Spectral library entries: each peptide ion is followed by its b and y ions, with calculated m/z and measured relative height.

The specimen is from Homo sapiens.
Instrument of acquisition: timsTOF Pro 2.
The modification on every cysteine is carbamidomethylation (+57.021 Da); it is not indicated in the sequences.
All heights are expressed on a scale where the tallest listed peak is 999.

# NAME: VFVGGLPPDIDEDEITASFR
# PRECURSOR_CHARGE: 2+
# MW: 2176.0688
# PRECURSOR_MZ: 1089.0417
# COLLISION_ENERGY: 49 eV
Product m/z	int	assignment
247.144	655	b2
346.213	999	b3
573.340	730	b6
581.304	403	y5
938.458	798	y8
1295.611	672	y11
//

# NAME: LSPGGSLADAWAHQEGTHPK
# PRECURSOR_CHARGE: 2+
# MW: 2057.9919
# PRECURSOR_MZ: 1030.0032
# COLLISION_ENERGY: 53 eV
Product m/z	int	assignment
244.166	687	y2
668.336	471	y6
683.372	919	b8
798.399	799	b9
933.454	999	y8
1004.491	488	y9
1261.607	551	y11
1447.671	512	y13
//

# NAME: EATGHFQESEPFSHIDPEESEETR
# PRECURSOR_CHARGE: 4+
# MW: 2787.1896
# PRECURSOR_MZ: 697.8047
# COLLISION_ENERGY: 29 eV
Product m/z	int	assignment
276.167	575	y2
405.209	668	y3
488.715	740	y8 2+
534.252	166	y4
621.284	564	y5
750.326	559	y6
771.342	57	b7
836.876	999	y14 2+
879.369	404	y7
900.385	575	b8
901.397	740	y15 2+
944.913	523	y16 2+
976.422	326	y8
1009.435	673	y17 2+
1073.464	466	y18 2+
1091.449	331	y9
//